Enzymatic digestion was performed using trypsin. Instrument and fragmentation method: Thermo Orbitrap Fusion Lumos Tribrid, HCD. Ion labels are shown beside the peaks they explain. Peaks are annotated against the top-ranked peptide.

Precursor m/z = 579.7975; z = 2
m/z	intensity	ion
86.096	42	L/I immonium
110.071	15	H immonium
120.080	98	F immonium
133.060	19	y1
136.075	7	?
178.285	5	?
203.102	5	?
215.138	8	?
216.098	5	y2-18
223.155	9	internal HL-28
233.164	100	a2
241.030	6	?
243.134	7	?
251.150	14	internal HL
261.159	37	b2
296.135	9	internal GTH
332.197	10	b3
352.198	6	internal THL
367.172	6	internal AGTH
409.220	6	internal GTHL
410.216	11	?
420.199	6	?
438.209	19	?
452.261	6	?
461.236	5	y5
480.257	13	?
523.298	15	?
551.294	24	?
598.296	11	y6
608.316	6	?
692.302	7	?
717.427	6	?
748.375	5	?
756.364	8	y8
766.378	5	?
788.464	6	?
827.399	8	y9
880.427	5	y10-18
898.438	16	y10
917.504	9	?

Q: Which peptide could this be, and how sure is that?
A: FLAAGTHLGGTN, 99%

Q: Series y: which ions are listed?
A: y1, y5, y6, y8, y9 and y10.

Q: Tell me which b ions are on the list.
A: b2 and b3.

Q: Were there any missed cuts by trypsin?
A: There are none.